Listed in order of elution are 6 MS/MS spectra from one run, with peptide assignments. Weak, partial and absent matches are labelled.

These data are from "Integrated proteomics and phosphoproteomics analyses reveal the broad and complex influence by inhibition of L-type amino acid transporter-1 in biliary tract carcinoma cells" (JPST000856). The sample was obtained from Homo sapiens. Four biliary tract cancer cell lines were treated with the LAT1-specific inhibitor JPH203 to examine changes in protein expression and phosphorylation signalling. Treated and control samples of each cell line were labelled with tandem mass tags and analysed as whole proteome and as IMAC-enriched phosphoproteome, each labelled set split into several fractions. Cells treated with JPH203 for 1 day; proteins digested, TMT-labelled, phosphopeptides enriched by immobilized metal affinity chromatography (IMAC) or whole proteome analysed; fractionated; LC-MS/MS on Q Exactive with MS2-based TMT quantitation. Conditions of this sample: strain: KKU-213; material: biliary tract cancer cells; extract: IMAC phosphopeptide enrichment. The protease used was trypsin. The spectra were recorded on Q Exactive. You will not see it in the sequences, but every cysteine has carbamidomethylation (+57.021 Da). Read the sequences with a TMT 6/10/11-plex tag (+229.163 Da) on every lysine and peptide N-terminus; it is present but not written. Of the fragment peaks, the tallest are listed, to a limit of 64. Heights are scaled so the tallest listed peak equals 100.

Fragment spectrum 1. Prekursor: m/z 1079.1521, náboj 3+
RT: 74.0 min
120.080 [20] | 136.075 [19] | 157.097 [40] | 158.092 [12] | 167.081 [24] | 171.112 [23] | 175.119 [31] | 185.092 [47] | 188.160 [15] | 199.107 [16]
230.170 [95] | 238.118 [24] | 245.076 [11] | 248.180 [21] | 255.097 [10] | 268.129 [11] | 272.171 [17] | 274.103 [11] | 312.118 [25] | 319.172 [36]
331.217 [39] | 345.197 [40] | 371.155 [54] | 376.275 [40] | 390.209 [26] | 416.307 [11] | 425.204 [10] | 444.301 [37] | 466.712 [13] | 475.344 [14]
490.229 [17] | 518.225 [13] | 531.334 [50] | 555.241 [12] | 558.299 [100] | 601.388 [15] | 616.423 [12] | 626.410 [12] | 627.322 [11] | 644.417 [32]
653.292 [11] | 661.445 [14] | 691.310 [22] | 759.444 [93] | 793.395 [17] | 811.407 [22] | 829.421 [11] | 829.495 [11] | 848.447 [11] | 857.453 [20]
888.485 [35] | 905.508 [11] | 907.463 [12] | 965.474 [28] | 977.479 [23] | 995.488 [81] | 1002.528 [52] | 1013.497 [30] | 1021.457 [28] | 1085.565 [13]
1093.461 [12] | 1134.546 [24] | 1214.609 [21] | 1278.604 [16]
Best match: TISIDENM[Oxidation]EPSPTGDFYPSPSS[Phospho]PAAGSR, 90%; TISIDENM[Oxidation]EPSPTGDFYPS[Phospho]PSSPAAGSR, 5%
Modifications: oxidation on M8 and phosphorylation on S22 | Molecular formula: C132[13C]4H209N33[15N]O53PS | Theoretical neutral mass: 3234.4267 Da | Precursor mass error: +2.4 ppm | Backbone bonds with an ion: 13 of 27 | From protein: Nuclear factor 1 B-type (NFIB, O00712)
Fragment assignments for the leading candidate:
  120.080 Imm-F
  136.075 Imm-Y
  157.097 internal PS-CO
  158.092 y1-NH3
  167.081 internal PS-H2O
  171.112 internal PT-CO
  175.119 y1
  185.092 internal PS
  199.107 internal PT
  230.170 intact tag
  245.076 internal DE
  274.103 internal TGD
  319.172 y3
  331.217 b1
  371.155 internal PTGD
  390.209 y4
  416.307 a2
  444.301 b2
  518.225 internal PTGDF
  531.334 b3
  555.241 internal PSPTGD
  558.299 y6
  616.423 a4
  626.410 b4-H2O
  627.322 y7-H3PO4
  644.417 b4
  759.444 b5
  811.407 y9-H3PO4
  888.485 b6
  995.488 y11-H3PO4
  1002.528 b7
  1085.565 b8-CH4SO
  1093.461 y11
  1214.609 b9-CH4SO
  1278.604 b9

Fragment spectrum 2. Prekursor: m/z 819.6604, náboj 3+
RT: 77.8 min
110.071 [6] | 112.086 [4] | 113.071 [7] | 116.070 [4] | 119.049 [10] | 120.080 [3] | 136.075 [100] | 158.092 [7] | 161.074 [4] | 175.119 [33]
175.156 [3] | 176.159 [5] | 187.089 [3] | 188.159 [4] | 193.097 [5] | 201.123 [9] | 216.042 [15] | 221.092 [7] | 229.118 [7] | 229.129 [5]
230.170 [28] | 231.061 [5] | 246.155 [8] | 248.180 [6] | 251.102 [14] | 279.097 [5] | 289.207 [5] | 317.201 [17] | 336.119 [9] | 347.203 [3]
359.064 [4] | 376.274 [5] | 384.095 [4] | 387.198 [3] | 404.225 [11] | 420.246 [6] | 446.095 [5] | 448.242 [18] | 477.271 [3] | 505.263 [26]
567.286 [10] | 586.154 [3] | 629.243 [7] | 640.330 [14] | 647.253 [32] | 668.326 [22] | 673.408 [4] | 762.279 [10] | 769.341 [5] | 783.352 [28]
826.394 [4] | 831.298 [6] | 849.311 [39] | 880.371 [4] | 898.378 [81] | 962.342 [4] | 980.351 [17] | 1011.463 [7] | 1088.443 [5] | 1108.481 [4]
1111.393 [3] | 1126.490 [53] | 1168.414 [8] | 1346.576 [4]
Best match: SMGYDDLDYGMMSDY[Phospho]GTAR, 99%
Modifications: phosphorylation on Y15 | Molecular formula: C97[13C]4H151N23[15N]O39PS3 | Theoretical neutral mass: 2455.9575 Da | Precursor mass error: +0.8 ppm | Backbone bonds with an ion: 18 of 18 | From protein: Catenin delta-1 (CTNND1, O60716)
Fragment assignments:
  112.086 Imm-R-NH3
  136.075 Imm-Y
  158.092 y1-NH3
  175.119 y1
  193.097 internal GY-CO
  201.123 internal DL-CO
  216.042 Imm-Y(ph)
  221.092 internal GY
  229.118 internal DL
  229.129 y2-NH3
  230.170 intact tag
  231.061 internal DD
  246.155 y2
  251.102 internal YD-CO
  279.097 internal YD
  289.207 a1
  317.201 b1
  336.119 internal GYD
  347.203 y3
  359.064 internal DY[Phospho]
  387.198 y4-NH3
  404.225 y4
  420.246 a2
  446.095 internal SDY[Phospho]
  448.242 b2
  477.271 a3
  505.263 b3
  629.243 y5-H2O
  640.330 a4
  647.253 y5
  668.326 b4
  762.279 y6
  783.352 b5
  831.298 y7-H2O
  849.311 y7
  880.371 b6-H2O
  898.378 b6
  962.342 y8-H2O
  980.351 y8
  1011.463 b7
  1108.481 b8-H2O
  1111.393 y9
  1126.490 b8
  1168.414 y10
  1346.576 b10

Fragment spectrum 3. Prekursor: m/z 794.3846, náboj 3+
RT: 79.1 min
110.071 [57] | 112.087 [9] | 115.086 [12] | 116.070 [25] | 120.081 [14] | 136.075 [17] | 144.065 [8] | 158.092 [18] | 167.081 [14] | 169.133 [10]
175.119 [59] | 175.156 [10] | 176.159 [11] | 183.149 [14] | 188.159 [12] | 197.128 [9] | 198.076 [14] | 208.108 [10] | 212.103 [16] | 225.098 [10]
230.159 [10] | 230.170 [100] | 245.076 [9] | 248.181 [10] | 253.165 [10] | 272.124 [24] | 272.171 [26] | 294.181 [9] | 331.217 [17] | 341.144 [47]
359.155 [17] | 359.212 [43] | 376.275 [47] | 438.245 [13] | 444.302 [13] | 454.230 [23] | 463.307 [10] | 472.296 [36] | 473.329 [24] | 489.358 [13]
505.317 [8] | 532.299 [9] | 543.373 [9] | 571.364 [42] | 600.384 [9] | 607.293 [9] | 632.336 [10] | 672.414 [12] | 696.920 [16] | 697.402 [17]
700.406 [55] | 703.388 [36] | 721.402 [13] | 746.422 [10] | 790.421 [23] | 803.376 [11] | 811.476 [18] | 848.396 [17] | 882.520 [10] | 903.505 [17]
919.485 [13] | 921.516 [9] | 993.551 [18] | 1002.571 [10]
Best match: no reliable match

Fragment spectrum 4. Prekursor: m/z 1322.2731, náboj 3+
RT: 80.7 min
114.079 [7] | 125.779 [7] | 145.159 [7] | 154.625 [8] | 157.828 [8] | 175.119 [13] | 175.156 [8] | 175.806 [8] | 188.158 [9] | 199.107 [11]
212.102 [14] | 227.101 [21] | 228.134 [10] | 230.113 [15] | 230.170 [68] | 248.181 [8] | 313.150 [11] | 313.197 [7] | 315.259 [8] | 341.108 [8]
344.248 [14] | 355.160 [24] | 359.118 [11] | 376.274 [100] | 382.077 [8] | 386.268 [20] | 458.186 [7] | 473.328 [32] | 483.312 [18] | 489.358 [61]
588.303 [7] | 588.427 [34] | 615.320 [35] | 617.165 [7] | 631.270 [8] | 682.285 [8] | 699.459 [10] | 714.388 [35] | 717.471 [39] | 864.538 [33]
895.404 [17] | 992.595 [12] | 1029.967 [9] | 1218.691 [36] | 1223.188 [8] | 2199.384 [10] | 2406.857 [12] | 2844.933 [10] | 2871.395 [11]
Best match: RCS[Phospho]VTSMESTVSS[Phospho]GTQTTVQDDPEQFEVIK, 10%; RCS[Phospho]VTSMESTVS[Phospho]SGTQTTVQDDPEQFEVIK, 10%; RCS[Phospho]VT[Phospho]SMESTVSSGTQTTVQDDPEQFEVIK, 10%; RCS[Phospho]VTSMESTVSSGTQTT[Phospho]VQDDPEQFEVIK, 10%
Fragment assignments for the leading candidate:
  199.107 internal PE-CO
  212.102 internal TQ-H2O
  227.101 internal PE
  228.134 internal VQ
  230.113 internal TQ
  230.170 intact tag
  355.160 internal PEQ
  359.118 internal QDD
  376.274 y1
  386.268 b1
  458.186 internal VQDD
  489.358 y2
  588.427 y3
  615.320 b3-H3PO4
  631.270 internal PEQFE
  699.459 y4-H2O
  714.388 b4-H3PO4
  717.471 y4
  864.538 y5
  895.404 b5-H2O
  992.595 y6
  1218.691 y8

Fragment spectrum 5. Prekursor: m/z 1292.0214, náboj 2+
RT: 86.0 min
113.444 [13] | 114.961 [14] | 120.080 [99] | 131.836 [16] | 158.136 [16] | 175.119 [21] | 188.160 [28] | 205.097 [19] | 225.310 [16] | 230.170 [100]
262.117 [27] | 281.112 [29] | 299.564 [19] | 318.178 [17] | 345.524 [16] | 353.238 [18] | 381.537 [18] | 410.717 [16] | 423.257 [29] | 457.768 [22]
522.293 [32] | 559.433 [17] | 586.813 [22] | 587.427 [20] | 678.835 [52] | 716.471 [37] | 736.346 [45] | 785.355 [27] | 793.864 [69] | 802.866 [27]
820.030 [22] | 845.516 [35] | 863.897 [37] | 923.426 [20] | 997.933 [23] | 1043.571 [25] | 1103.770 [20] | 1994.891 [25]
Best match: no confident match

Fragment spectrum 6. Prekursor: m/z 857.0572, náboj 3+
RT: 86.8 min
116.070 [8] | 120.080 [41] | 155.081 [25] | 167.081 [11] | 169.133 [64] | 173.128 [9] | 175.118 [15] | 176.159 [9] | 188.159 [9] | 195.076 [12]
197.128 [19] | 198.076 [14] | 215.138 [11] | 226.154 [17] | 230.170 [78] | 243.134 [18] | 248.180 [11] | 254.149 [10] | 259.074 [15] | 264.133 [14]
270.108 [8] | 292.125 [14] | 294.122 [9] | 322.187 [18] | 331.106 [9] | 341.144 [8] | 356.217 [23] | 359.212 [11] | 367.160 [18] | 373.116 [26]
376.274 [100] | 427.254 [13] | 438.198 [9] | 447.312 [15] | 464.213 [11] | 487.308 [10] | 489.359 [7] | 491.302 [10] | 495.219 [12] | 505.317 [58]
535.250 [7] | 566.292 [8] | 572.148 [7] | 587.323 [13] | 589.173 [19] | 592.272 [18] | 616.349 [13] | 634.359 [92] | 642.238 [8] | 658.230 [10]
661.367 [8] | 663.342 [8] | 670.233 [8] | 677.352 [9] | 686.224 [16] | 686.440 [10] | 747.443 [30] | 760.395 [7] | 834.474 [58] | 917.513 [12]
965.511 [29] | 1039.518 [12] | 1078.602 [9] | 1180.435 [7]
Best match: unidentified